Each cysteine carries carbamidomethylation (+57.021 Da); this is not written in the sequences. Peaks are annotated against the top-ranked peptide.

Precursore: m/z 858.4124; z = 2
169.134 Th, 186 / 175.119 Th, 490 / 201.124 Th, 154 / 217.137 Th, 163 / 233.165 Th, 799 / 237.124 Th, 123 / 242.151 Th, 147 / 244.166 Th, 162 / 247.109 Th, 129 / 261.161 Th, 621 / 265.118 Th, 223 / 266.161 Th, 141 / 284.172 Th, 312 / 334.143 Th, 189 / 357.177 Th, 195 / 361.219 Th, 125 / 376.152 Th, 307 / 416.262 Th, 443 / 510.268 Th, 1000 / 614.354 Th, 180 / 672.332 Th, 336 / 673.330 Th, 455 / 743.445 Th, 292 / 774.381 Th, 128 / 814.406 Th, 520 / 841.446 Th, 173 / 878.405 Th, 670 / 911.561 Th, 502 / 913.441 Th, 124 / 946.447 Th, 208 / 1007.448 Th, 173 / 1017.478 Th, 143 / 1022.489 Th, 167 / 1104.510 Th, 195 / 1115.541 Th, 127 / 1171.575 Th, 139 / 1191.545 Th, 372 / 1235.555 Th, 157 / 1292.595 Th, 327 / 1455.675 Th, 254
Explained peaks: {"233.17": "a2", "237.12": "internal YT-CO", "247.11": "internal YT-H2O", "261.16": "b2", "265.12": "internal YT", "266.16": "y2-H2O", "284.17": "y2", "510.27": "y4", "673.33": "y5", "946.45": "y7", "1017.48": "y8", "1104.51": "y9", "1191.55": "y10", "1292.60": "y11", "1455.68": "y12"}
Match: FLYTSSACIYPEHK (secure)
Formula: C79H114N18O23S; Precursor error: +4.5 ppm; Bond coverage: 9 of 13; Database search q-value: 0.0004; Observed mass: 1714.810 Da

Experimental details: Digestion of the proteins employed trypsin. Instrument used: Q Exactive.